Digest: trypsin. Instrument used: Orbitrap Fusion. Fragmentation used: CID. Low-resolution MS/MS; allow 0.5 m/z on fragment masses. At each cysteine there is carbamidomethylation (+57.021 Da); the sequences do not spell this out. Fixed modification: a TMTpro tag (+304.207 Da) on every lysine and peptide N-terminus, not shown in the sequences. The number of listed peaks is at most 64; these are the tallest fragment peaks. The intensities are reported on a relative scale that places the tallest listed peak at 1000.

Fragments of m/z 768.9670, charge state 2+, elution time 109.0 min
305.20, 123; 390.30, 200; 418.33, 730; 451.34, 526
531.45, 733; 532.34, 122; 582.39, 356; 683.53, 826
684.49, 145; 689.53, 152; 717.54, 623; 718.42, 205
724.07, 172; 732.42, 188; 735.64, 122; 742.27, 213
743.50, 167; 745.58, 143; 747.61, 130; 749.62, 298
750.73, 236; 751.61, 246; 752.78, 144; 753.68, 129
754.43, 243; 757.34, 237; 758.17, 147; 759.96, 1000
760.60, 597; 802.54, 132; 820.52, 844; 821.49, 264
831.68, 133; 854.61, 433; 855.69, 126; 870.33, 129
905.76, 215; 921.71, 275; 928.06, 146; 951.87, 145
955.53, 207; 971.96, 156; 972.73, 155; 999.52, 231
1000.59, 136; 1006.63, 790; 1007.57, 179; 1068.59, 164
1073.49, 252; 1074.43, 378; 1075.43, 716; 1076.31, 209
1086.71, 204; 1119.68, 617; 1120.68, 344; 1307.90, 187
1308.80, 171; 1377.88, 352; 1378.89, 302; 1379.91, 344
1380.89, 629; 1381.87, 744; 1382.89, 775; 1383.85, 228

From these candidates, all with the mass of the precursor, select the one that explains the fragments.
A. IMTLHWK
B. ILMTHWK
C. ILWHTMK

C, i.e. ILWHTMK. Looking at matched b and y ions, we get 4 for A, 6 for B and 12 for C.

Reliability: 99%
What each peak is:
390.30	a1
418.33	b1
451.34	y1
531.45	b2
532.34	b2 M+1
582.39	y2
683.53	y3
684.49	y3 M+1
689.53	a3
717.54	b3
718.42	b3 M+1
759.96	parent-H2O(2+)
802.54	y4-H2O
820.52	y4
821.49	y4 M+1
854.61	b4
855.69	b4 M+1
955.53	b5
1006.63	y5
1007.57	y5 M+1
1068.59	b6-H2O
1086.71	b6
1119.68	y6
1120.68	y6 M+1